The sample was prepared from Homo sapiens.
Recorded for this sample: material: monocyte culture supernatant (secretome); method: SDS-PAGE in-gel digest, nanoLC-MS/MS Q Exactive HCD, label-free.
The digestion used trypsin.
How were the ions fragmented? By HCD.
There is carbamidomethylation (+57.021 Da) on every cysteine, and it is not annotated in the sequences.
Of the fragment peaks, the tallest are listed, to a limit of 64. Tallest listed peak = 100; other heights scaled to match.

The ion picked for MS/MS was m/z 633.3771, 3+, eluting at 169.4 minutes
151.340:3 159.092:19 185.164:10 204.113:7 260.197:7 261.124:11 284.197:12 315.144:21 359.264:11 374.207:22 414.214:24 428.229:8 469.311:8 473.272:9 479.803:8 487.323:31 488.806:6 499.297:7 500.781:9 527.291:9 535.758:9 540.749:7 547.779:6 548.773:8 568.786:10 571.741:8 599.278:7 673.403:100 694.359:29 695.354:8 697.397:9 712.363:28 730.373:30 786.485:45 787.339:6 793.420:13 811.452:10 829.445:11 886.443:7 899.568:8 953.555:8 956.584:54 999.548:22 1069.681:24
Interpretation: [+42.0106]-EGKPYLVLGLLWQVIK - secure
PTMs: acetylation on the N-terminus; Calculated mass: 1897.1077 Da; Error: +0.9 ppm; Matched intensity: 75%; Bond coverage: 9 of 15; From protein: Plastin-2 (LCP1, P13796); Protein's organism: Homo sapiens; Measured neutral mass: 1897.109 Da; Residues whose order the peaks leave open: E1-L6, I15-K16
Marked peaks: 159.092 -> immonium W; 260.197 -> y2; 261.124 -> PY internal; 284.197 -> LGL internal; 315.144 -> WQ internal; 359.264 -> y3; 374.207 -> PYL internal; 414.214 -> WQV internal; 428.229 -> LWQ internal; 469.311 -> y4-18; 473.272 -> PYLV internal; 487.323 -> y4; 599.278 -> b5-18; 673.403 -> y5; 697.397 -> b12-18^2; 712.363 -> b6-18; 730.373 -> b6; 786.485 -> y6; 811.452 -> b14-17^2; 829.445 -> b7; 899.568 -> y7; 956.584 -> y8; 999.548 -> b9; 1069.681 -> y9